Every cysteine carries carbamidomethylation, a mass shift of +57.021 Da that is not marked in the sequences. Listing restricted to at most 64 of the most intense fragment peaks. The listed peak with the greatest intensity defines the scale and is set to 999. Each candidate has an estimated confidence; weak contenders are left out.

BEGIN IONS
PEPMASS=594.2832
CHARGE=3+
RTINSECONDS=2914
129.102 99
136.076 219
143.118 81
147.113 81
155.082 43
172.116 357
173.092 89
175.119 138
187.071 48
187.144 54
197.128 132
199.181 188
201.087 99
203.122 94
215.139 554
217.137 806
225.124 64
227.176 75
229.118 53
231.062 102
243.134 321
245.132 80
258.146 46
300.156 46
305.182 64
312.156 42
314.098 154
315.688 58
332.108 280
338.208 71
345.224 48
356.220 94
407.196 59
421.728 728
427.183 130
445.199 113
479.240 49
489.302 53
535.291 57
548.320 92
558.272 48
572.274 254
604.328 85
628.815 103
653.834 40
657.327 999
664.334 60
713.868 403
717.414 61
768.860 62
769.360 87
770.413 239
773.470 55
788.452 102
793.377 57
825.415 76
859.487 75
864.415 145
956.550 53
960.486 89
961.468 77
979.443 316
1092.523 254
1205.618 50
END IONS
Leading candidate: MIDDTLLDAEEKMEK, high
Modifications: none | Elemental formula: C74H125N17O29S2 | Precursor mass error: +0.4 ppm | Intensity explained: 28% | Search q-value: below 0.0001 | Source protein: Ribosome-recycling factor (frr, Q0RDQ6) | Species: Frankia alni | Order not fixed by the main ion series: M1-I2, M13-E14
Peak annotations: {"129.10": "y1-H2O", "147.11": "y1", "217.14": "a2", "245.13": "b2", "258.15": "y2-H2O", "300.16": "int LDA", "314.10": "int DDT-H2O", "332.11": "int DDT", "407.20": "y3", "535.29": "y4", "653.83": "y11 2+", "664.33": "y5", "768.86": "y13 2+", "769.36": "y13 2+ M+1", "793.38": "y6", "864.42": "y7", "979.44": "y8", "1092.52": "y9", "1205.62": "y10"}

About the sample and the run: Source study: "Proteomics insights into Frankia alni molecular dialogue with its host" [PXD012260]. Biological source: Frankia alni ACN14a. Experimental condition: strain: ACN14a. The peptides result from digestion with trypsin. MS used: Q Exactive.